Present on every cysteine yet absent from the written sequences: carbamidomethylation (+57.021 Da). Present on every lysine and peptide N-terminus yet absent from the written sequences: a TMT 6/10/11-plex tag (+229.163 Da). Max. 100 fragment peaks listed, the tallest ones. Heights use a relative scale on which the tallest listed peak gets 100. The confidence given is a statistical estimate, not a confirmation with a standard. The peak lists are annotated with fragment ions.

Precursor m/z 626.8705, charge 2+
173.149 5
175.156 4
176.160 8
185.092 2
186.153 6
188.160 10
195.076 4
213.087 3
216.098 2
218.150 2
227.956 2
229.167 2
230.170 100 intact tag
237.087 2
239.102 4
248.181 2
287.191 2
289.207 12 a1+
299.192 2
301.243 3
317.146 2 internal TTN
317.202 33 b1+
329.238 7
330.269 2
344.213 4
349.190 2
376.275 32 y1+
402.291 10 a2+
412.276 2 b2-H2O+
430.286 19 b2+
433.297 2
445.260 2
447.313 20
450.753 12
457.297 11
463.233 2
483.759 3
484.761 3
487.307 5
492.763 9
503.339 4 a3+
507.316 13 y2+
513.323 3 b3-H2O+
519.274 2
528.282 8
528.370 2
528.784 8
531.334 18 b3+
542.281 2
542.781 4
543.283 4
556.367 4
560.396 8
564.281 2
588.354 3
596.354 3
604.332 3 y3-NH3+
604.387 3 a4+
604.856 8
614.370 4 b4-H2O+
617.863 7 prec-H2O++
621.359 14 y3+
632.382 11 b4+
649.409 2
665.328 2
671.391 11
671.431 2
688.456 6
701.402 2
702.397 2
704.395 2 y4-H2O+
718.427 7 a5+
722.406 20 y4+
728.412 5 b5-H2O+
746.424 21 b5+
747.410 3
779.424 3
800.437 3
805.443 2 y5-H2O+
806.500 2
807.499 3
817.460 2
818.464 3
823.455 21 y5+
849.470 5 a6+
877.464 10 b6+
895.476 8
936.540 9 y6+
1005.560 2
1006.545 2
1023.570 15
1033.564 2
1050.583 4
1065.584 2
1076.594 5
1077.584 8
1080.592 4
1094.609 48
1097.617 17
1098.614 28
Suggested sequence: SLTTNMK (0.99)
Modified residues: only the fixed ones
Calculated mass: 1251.7263 Da
Share of listed intensity explained: 50%
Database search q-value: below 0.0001
Protein: non-specific serine/threonine protein kinase (sti, M9PI41)
Protein's organism: Drosophila melanogaster
Precursor neutral mass: 1251.726 Da
Order taken from the database: none

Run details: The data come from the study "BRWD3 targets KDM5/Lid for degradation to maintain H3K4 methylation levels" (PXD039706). The sample was sourced from Drosophila melanogaster. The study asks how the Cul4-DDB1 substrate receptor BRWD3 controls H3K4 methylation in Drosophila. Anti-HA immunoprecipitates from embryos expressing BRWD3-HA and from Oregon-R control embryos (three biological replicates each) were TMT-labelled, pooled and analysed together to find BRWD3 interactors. Experimental condition: material: embryos; time: 18-24 h after egg laying; extract: anti-HA immunoprecipitation; mixed conditions: BRWD3-HA IP and Oregon-R control IP, 3 replicates each. Peptides were generated by digestion with trypsin. Acquired on Orbitrap Fusion with HCD.